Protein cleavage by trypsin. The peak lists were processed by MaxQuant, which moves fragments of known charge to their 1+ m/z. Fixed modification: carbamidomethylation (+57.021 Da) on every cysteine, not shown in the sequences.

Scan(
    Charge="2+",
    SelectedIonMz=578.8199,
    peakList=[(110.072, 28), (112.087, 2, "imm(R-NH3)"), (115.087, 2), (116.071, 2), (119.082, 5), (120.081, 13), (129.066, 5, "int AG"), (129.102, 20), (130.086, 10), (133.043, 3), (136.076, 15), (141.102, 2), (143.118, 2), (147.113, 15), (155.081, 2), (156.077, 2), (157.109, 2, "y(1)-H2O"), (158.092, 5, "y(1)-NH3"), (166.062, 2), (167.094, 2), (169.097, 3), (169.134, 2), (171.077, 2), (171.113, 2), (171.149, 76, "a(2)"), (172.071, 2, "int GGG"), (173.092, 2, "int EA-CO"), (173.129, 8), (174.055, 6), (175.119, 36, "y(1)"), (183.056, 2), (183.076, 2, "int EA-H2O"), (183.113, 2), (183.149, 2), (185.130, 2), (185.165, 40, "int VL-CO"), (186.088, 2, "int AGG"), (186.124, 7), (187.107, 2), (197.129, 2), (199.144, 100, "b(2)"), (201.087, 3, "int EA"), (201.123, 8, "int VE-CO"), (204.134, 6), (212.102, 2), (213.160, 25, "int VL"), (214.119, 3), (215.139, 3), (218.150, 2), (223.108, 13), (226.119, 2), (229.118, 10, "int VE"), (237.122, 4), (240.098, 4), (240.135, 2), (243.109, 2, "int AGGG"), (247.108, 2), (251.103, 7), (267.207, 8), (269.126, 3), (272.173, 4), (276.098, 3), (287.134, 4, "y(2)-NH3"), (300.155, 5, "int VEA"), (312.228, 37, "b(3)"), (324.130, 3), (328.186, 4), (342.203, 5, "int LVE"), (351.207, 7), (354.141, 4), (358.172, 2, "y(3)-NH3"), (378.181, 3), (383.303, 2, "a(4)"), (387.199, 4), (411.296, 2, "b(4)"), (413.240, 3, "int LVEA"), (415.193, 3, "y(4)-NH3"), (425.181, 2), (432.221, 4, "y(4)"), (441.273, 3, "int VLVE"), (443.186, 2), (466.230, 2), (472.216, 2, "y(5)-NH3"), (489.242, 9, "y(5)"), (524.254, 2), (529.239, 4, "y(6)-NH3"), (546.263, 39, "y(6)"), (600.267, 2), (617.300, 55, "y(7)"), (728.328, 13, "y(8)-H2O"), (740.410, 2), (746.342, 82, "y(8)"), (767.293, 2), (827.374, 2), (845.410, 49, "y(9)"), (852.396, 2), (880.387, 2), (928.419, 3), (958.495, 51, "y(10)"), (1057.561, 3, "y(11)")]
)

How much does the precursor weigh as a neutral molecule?
Result 1155.625 Da; calc: (m/z − 1.00728) × 2.

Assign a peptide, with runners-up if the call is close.
VVLVEAGGGAER, 99%